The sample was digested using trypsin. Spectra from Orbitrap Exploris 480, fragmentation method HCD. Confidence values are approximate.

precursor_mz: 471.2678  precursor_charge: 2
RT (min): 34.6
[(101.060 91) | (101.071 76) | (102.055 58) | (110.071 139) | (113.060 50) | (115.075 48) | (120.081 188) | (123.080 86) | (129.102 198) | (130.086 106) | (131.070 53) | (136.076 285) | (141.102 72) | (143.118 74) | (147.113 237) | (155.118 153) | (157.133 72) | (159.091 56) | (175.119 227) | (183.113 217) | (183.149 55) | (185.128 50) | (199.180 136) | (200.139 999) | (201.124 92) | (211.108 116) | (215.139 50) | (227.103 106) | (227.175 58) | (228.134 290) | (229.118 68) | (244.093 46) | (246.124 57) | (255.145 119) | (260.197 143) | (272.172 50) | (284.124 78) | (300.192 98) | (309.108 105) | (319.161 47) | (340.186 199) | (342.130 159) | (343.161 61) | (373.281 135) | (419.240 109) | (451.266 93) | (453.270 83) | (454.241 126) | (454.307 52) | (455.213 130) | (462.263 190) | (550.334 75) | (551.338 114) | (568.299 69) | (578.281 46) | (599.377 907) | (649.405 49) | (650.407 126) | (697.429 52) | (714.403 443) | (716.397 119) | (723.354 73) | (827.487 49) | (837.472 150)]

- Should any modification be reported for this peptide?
  None to report.

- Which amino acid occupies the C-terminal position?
  The residue is lysine (K).

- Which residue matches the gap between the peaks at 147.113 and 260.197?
  Measured gap 113.084 versus residue mass 113.084: a match to leucine or isoleucine (L/I).

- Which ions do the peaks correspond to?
  147.113 y1, 260.197 y2, 373.281 y3, 599.377 y5, 300.192 y5++, 714.403 y6, 827.487 y7, 228.134 b2, 343.161 b3, 129.102 y1-H2O, 130.086 y1-NH3, 211.108 b2-NH3, 200.139 a2, 462.263 parent-H2O++, 199.180 internal-LL-CO, 201.124 internal-LD-CO, 227.103 internal-PE, 227.175 internal-LL, 229.118 internal-LD, 340.186 internal-PEL, 342.130 internal-DPE, 453.270 internal-PELL, 455.213 internal-LDPE, 102.055 imm E

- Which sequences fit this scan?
    NLDPELLK, 0.99